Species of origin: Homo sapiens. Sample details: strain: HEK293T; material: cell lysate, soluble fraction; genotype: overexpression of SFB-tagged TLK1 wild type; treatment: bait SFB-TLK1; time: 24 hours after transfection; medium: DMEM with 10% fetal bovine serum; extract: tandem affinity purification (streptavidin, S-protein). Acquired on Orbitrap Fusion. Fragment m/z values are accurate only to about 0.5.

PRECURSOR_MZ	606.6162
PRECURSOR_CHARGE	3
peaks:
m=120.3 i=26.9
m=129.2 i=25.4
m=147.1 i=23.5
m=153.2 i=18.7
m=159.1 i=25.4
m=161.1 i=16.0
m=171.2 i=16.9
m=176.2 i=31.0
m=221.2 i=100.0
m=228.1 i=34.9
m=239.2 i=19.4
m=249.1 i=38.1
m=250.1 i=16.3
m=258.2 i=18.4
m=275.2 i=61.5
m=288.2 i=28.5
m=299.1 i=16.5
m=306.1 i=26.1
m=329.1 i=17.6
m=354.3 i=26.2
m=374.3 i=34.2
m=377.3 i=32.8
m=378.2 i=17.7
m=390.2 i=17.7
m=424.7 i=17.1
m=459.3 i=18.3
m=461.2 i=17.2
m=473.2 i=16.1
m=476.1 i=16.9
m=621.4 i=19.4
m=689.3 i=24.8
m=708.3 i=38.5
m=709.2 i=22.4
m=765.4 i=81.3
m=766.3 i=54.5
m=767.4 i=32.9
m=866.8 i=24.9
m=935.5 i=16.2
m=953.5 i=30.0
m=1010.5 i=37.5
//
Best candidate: FTGVASGSTGSTGSC[Carbamidomethyl]SVGAK (almost certain, 99%)
Error: +0.3 ppm
Backbone bonds with an ion: 12 of 19
From protein: Serine/threonine-protein kinase tousled-like 1 (TLK1, Q9UKI8)
Location: 67-86
Species: Homo sapiens
Order not shown by the fragments: F1-T2, V4-A5, S6-T9, S11-T12, G18-A19
Ion assignments:
147.1 → y1
275.2 → y3
374.3 → y4
461.2 → y5
621.4 → y6
708.3 → y7
765.4 → y8
953.5 → y10
1010.5 → y11
249.1 → b2
306.1 → b3
476.1 → b5
129.2 → y1-H2O
258.2 → y3-NH3
288.2 → b3-H2O
689.3 → b8-H2O
221.2 → a2
709.2 → y7 isotope